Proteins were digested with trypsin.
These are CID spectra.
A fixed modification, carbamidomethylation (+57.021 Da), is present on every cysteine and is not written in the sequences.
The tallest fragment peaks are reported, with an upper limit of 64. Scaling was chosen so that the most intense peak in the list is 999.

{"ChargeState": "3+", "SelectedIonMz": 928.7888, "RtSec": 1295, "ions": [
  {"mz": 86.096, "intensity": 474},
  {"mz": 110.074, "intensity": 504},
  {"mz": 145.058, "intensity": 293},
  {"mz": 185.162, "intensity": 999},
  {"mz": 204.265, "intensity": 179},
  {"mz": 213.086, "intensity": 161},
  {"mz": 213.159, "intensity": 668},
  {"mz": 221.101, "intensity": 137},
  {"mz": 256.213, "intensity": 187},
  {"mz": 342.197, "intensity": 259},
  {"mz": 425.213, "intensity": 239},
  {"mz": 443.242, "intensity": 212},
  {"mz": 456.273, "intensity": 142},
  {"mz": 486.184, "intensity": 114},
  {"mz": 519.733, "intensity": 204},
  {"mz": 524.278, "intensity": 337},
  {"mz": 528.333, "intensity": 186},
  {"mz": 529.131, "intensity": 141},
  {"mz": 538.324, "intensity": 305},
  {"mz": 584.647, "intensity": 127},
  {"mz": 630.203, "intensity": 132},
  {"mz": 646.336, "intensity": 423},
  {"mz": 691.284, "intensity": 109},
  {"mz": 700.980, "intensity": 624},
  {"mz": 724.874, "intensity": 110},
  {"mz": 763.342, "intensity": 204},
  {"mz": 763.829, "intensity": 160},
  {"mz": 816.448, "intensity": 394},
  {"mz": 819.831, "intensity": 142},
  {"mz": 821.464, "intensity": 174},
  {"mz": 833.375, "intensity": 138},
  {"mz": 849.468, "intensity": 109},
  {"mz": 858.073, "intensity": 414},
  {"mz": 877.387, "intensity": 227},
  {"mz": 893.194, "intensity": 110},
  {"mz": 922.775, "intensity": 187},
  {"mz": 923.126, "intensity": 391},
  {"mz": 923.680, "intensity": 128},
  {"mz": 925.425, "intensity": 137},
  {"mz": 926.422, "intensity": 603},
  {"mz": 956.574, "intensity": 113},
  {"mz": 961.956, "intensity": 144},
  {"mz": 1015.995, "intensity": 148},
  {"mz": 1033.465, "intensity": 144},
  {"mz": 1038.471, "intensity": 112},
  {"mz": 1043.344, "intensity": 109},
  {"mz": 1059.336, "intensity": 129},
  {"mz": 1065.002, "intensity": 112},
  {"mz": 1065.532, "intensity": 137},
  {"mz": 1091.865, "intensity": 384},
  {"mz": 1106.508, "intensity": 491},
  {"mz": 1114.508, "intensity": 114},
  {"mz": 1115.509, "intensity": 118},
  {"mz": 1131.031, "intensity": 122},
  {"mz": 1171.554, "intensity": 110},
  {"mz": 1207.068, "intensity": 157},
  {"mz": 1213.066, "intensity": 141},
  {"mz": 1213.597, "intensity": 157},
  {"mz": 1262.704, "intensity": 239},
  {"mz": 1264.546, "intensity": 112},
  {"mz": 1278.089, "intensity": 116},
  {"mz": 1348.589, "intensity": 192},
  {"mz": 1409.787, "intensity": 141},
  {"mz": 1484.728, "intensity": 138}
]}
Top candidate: IVETLQHIVLN(deam)NQQDFHDDVSYR
Chance of being right: 15%
Other contenders: IVETLQHIVLNN(deam)QQDFHDDVSYR 15%; IVETLQ(deam)HIVLNNQQDFHDDVSYR 15%; IVETLQHIVLNNQQ(deam)DFHDDVSYR 10%
Observed mass: 2783.345 Da
Peak annotations for the first candidate:
m/z 425.213: y3
m/z 524.278: y4
m/z 1038.471: y8
m/z 519.733: y8++
m/z 819.831: y13++
m/z 1171.554: y19++
m/z 858.073: y21+++
m/z 213.159: b2
m/z 342.197: b3
m/z 443.242: b4
m/z 821.464: b7
m/z 816.448: b14++
m/z 1015.995: b17++
m/z 1131.031: b19++
m/z 1264.546: y10-NH3
m/z 1106.508: y18-NH3++
m/z 1213.066: y20-H2O++
m/z 1278.089: y21-NH3++
m/z 538.324: b5-H2O
m/z 1065.002: b18-NH3++
m/z 185.162: a2
m/z 922.775: precursor-H2O+++
m/z 923.126: precursor-NH3+++
m/z 86.096: imm(L/I)
m/z 110.074: imm(H)